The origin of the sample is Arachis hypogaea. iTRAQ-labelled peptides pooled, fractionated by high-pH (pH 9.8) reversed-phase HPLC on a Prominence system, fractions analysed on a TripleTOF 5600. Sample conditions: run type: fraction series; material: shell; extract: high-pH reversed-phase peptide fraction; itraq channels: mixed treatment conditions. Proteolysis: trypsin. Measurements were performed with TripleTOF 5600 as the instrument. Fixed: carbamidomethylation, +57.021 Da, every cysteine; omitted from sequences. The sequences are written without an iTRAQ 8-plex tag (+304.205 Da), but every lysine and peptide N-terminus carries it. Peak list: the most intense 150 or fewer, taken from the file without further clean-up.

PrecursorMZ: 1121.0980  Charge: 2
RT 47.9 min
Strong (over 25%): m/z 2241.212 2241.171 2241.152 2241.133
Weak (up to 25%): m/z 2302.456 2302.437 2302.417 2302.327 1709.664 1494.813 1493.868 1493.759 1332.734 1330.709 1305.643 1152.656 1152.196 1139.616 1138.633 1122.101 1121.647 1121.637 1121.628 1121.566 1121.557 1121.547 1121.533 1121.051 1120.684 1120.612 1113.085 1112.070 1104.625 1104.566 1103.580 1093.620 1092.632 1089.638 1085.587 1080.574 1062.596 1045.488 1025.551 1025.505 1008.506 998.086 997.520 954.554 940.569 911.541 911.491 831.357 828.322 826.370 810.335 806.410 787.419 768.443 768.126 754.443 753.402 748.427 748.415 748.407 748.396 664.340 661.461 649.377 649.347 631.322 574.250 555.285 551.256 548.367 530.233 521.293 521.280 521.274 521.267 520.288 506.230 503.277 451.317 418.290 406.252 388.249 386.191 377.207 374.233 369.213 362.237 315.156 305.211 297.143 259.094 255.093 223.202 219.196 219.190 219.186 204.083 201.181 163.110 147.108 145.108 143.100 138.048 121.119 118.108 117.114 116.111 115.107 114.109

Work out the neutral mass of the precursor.
2240.181 Da = 2 × (m/z − 1.00728).

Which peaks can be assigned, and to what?
y5 = 551.256, y6 +L = 664.340, y8 +AA = 806.410, y11 +PSL = 1103.580, y13 +NI = 1330.709, y14 +Y = 1493.759, b1 +T = 406.252, b2 +D = 521.293, b3 +Q = 649.347, b4 +V = 748.415, b5 +Y = 911.491, b6 +N = 1025.505, y11-H2O = 1085.587, b2-H2O = 503.277, b3-H2O = 631.322, b6-NH3 = 1008.506, b9-NH3 = 1305.643, a6 = 997.520, parent-H2O^2 = 1112.070, parent = 2241.171, intact tag = 305.211, tag reporter = 114.109, tag reporter = 115.107, tag reporter = 116.111, tag reporter = 117.114, tag reporter = 118.108, tag reporter = 121.119

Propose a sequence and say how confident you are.
TDQVYNIPSLAALSSAMR (99%)